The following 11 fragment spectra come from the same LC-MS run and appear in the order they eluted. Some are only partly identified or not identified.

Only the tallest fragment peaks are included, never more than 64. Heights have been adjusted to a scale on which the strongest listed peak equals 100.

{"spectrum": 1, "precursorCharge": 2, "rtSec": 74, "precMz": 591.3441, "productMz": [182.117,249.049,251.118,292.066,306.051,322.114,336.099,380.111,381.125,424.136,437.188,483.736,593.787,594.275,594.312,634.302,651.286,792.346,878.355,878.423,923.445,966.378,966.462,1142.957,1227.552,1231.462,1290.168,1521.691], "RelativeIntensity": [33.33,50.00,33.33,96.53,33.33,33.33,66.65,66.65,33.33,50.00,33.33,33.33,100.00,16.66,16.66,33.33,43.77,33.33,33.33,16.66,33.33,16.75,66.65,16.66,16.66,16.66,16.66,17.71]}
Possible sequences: none found
Measured neutral mass: 1180.674 Da

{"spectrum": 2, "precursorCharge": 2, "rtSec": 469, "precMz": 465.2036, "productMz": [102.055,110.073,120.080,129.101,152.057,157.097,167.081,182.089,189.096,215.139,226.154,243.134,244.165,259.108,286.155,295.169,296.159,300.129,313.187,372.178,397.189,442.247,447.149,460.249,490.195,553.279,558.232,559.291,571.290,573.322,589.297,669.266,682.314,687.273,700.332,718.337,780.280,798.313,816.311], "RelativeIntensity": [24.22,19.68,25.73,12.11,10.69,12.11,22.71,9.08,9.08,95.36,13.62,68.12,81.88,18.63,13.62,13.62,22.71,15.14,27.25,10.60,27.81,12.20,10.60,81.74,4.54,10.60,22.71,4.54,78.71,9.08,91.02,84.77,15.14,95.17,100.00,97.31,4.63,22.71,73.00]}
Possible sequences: {"LEEFS(ph)PK": "90%"}
PTMs: phosphorylation on S5; Bonds covered: 4 of 6; Protein: HEAT repeat-containing protein (ESP4, Q9M033); Measured neutral mass: 928.393 Da; Stretches of unproven order: F4-S5, P6-K7
Assignments: 102.055 E immonium, 120.080 F immonium, 129.101 y1-H2O, 215.139 a2, 226.154 y2-H2O, 243.134 b2, 244.165 y2, 313.187 y3-H3PO4, 372.178 b3, 460.249 y4-H3PO4, 558.232 y4, 589.297 y5-H3PO4, 669.266 y5-H2O, 687.273 y5, 718.337 y6-H3PO4, 798.313 y6-H2O, 816.311 y6

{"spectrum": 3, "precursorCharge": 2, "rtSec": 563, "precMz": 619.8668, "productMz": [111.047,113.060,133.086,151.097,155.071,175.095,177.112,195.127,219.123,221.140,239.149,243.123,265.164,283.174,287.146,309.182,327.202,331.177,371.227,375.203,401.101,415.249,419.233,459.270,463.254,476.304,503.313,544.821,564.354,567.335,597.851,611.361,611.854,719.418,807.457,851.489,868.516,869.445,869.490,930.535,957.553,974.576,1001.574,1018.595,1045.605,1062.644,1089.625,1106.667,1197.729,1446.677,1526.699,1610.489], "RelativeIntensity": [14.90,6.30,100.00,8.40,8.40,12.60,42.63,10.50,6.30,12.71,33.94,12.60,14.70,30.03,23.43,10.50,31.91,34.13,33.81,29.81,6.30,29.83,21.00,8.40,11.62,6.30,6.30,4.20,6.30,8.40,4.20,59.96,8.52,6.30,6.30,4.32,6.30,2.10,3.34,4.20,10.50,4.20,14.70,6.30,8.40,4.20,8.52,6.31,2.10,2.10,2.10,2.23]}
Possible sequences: unknown
Measured neutral mass: 1237.719 Da

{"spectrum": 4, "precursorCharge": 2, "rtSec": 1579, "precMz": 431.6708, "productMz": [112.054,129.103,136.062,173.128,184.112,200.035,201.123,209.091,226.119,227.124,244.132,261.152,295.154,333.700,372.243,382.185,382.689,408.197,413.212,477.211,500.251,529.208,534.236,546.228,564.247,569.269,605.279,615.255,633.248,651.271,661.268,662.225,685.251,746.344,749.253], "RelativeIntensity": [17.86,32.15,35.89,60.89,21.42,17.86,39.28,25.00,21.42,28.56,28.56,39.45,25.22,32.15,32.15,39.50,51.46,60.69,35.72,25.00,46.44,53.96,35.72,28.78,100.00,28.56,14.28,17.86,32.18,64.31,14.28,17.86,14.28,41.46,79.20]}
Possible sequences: {"LSSS(ph)M(ox)NK": "50%", "LSS(ph)SM(ox)NK": "5%", "none of these": "45%"}
Measured neutral mass: 861.327 Da
Assignments, taking the likeliest candidate: 129.103 y1-H2O, 173.128 a2, 201.123 b2, 244.132 y2-NH3, 261.152 y2, 382.689 precursor-H3PO4^2, 408.197 y3, 477.211 y4-H3PO4, 564.247 y5-H3PO4, 651.271 y6-H3PO4, 662.225 y5, 685.251 y6-CH4SO, 749.253 y6

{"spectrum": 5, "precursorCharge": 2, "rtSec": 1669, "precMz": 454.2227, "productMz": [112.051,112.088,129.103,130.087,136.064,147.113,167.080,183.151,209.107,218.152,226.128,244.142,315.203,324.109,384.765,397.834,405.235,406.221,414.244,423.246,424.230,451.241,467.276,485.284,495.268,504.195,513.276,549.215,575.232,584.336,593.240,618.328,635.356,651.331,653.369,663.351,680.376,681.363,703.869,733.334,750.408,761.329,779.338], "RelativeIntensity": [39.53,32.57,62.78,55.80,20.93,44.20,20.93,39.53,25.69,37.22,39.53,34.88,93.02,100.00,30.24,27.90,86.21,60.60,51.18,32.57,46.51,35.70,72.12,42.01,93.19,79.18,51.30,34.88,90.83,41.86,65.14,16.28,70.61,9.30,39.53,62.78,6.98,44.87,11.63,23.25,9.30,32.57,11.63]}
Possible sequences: {"RS(ph)PTAPAK": "90%"}
PTMs: phosphorylation on S2; Bonds covered: 4 of 7; Measured neutral mass: 906.431 Da; Stretches of unproven order: R1-S2, P3-A5
Assignments: 112.088 R-NH3 immonium, 129.103 y1-H2O, 130.087 y1-NH3, 147.113 y1, 218.152 y2, 226.128 b2-H3PO4, 315.203 y3, 324.109 b2, 405.235 precursor-H3PO4^2, 424.230 b4-H3PO4, 495.268 b5-H3PO4, 504.195 b4-H2O, 575.232 b5-H2O, 584.336 y6, 593.240 b5, 653.369 y7-H3PO4, 663.351 b7-H3PO4, 733.334 y7-H2O, 761.329 b7

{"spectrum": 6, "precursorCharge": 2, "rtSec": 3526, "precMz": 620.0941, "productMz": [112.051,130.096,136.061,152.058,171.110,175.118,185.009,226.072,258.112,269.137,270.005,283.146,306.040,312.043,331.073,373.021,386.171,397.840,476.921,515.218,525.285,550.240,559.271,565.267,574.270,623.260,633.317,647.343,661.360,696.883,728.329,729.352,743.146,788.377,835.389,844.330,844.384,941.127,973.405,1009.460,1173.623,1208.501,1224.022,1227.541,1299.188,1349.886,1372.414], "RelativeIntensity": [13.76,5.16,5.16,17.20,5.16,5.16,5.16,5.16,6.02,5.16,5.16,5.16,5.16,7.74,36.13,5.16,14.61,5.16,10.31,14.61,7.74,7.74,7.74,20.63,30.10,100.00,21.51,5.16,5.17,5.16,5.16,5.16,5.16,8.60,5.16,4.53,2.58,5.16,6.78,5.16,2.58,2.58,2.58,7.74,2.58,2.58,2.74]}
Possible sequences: no reliable match
Measured neutral mass: 1238.174 Da

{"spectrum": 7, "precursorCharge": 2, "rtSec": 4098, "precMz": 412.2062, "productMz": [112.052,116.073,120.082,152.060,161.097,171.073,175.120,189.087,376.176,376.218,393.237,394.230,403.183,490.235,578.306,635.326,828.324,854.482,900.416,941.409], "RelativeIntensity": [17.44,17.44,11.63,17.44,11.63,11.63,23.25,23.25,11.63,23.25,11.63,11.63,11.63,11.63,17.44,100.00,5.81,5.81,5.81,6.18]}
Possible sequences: unknown
Measured neutral mass: 822.398 Da

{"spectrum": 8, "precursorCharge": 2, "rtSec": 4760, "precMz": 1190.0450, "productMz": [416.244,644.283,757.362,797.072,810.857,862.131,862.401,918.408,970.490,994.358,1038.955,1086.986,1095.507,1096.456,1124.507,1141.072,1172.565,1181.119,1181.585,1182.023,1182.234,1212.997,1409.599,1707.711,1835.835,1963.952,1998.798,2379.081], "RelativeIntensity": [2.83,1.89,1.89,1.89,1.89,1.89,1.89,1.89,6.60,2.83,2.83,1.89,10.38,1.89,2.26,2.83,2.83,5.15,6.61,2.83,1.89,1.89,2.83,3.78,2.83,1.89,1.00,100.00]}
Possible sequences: unknown
Measured neutral mass: 2378.075 Da

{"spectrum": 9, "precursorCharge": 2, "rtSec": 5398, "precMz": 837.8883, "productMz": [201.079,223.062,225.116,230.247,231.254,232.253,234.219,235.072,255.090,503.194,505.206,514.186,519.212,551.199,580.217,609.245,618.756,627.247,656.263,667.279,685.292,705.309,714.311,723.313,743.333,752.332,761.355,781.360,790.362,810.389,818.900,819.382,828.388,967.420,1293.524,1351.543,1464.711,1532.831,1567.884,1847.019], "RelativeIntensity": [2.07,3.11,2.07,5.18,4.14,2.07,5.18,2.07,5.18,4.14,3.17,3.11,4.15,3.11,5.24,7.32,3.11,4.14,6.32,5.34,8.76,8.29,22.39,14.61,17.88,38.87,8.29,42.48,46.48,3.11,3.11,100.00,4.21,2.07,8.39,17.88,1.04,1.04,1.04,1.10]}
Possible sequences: none found
Measured neutral mass: 1673.762 Da

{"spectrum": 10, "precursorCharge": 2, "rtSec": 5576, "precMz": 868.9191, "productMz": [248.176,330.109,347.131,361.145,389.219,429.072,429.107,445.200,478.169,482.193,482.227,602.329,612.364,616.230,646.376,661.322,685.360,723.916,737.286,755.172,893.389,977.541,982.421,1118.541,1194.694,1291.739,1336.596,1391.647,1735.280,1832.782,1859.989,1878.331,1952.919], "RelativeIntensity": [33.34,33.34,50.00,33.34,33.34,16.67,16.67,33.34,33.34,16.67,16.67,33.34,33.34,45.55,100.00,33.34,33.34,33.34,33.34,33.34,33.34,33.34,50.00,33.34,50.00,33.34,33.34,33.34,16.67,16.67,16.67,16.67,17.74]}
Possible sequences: unassigned
Measured neutral mass: 1735.824 Da

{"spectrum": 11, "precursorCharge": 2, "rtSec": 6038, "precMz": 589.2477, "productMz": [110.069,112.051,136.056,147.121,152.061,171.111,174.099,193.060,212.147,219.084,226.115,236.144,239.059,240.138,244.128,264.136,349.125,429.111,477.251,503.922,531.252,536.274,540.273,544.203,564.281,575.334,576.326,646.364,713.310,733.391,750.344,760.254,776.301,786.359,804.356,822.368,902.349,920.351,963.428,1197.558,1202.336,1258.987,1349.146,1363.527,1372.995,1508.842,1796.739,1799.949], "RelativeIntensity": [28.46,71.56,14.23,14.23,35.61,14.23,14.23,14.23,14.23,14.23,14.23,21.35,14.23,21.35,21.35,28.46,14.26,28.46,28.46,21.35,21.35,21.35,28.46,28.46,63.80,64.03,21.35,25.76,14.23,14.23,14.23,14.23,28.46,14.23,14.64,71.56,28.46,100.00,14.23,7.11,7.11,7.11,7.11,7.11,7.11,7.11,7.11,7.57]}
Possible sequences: no confident match
Measured neutral mass: 1176.481 Da

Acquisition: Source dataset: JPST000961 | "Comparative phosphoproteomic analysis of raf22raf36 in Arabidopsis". organism=Arabidopsis thaliana. Protein digestion was performed with trypsin. Data were collected on TripleTOF 5600.